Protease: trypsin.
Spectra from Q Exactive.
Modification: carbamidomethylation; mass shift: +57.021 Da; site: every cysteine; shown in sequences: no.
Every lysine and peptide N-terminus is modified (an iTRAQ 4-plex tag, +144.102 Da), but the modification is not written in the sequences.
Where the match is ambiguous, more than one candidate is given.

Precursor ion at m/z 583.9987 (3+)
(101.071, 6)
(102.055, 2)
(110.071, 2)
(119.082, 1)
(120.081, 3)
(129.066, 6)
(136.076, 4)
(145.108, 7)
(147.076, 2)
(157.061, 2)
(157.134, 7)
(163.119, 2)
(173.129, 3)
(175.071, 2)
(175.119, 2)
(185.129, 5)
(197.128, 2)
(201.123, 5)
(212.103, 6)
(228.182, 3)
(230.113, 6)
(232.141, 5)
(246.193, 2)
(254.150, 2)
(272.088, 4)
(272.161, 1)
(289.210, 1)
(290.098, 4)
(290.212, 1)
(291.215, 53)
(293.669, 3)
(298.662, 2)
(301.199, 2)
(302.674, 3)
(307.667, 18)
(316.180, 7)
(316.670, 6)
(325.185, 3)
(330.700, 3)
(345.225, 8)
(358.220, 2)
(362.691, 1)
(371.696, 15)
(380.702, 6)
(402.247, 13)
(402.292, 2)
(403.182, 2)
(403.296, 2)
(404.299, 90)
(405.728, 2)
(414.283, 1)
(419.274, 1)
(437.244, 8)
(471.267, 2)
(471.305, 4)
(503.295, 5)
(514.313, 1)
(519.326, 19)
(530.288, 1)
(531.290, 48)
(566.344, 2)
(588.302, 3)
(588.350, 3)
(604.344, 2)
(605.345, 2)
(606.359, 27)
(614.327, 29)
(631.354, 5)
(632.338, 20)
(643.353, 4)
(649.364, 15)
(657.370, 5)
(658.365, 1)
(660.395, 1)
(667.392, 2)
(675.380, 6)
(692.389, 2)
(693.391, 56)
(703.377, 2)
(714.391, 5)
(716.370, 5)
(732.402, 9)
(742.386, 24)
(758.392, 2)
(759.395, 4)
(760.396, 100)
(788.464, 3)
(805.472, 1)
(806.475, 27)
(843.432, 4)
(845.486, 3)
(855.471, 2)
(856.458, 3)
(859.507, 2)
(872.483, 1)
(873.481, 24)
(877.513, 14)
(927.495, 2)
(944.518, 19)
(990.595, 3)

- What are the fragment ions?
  {"b6": 760.396, "y2": 404.299, "y5": 693.391, "y1": 291.215, "b4": 531.290, "b5-H2O": 614.327, "y4": 606.359, "y6": 806.475, "b7": 873.481, "b6-H2O": 742.386, "b5": 632.338, "y3": 519.326, "b8": 944.518, "y7": 877.513, "b3": 402.247, "a6": 732.402, "b2": 345.225, "whole tag": 145.108, "internal LA-CO": 157.134, "internal TQ": 230.113, "Q immonium": 101.071, "y5-H2O": 675.380, "internal TQ-H2O": 212.103, "a4": 503.295, "b1": 232.141, "internal LS": 201.123, "internal LA": 185.129, "internal SSD": 290.098, "internal SSD-H2O": 272.088, "y6-H2O": 788.464, "a7": 845.486, "y8": 990.595, "internal LS-CO": 173.129, "y4-H2O": 588.350, "b7-NH3": 856.458, "b8-NH3": 927.495, "y7-H2O": 859.507, "internal LSSD": 403.182, "E immonium": 102.055, "b7-H2O": 855.471, "internal SS-H2O": 157.061, "internal SS": 175.071, "internal ALS-H2O": 254.150, "internal SS-CO": 147.076, "a5": 604.344, "internal ALS": 272.161}

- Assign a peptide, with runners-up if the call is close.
  SLGETQLALSSDLK, probability 99%

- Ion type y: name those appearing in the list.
  y1, y2, y3, y4, y5, y6, y7 and y8.

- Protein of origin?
  Cytoskeleton-associated protein 4 (Ckap4, Q8BMK4), residues 450 to 463.

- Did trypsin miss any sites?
  None were missed.

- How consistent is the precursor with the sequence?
  m/z calculated: 583.9994. Resulting error: -1.2 ppm.